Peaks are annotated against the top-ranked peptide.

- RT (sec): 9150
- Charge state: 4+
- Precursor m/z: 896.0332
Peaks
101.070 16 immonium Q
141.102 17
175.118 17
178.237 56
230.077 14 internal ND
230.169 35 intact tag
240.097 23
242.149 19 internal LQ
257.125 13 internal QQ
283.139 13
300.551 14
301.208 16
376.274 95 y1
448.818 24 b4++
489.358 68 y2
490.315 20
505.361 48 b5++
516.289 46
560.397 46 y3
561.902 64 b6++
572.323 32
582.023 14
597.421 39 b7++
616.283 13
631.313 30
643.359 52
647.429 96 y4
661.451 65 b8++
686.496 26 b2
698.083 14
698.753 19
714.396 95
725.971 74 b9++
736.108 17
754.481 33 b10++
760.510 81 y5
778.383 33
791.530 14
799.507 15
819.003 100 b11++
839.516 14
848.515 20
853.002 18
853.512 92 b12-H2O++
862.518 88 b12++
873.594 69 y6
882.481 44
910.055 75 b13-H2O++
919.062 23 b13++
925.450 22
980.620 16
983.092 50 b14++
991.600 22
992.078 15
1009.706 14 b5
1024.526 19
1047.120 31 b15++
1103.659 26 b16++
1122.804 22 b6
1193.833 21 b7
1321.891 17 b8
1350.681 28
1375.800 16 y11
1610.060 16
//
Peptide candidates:
1) [TMT6plex]-K[TMT6plex]VPILLAQEGESLQQLNDSSVIISALK[TMT6plex] (almost certain, 99%)
Matched intensity: 65%
Bond coverage: 20 of 26
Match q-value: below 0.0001
Protein: Prostaglandin E synthase 2 (PTGES2, A0ABI7YMH3)
Position in protein: 170-196
Protein's organism: Felis catus
Measured neutral mass: 3580.104 Da
Residues whose order the peaks leave open: K1-V2, P3-I4, N17-V21

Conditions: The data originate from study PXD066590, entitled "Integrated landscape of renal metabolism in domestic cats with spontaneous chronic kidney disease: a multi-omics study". Taxonomy: Felis catus. Enzyme used for proteolysis: trypsin. The spectra were recorded on Orbitrap Fusion Lumos.